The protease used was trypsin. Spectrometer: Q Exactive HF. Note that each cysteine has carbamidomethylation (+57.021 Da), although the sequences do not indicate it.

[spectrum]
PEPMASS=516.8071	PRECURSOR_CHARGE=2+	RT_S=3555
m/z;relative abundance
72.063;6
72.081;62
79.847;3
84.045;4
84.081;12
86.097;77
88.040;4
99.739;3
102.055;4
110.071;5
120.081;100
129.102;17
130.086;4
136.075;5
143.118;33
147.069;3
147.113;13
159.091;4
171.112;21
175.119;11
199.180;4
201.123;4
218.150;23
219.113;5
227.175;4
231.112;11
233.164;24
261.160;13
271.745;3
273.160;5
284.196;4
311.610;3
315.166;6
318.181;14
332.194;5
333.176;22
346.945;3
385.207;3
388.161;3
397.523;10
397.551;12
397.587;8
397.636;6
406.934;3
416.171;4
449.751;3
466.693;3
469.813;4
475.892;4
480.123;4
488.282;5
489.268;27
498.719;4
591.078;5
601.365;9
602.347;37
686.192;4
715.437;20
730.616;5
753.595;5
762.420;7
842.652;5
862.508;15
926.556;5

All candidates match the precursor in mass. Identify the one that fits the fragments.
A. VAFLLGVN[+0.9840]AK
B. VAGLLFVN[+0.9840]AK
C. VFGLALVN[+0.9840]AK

Final answer: A, VAFLLGVN[+0.9840]AK. b and y ions with a match: 10 for A, 6 for B and 5 for C.

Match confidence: 0.95
Explained peaks:
- 72.081: imm. V
- 84.081: imm. K-NH3
- 86.097: imm. L/I
- 120.081: imm. F
- 129.102: y1-H2O
- 130.086: y1-NH3
- 143.118: a2
- 147.113: y1
- 171.112: b2
- 199.180: LL-CO internal
- 201.123: y2-NH3
- 218.150: y2
- 219.113: AF internal
- 227.175: LL internal
- 233.164: FL-CO internal
- 261.160: FL internal
- 284.196: LLG internal
- 315.166: y3-H2O
- 318.181: b3
- 332.194: AFL internal
- 333.176: y3
- 385.207: LGVN[+0.9840] internal
- 489.268: y5
- 601.365: b6
- 602.347: y6
- 715.437: y7
- 862.508: y8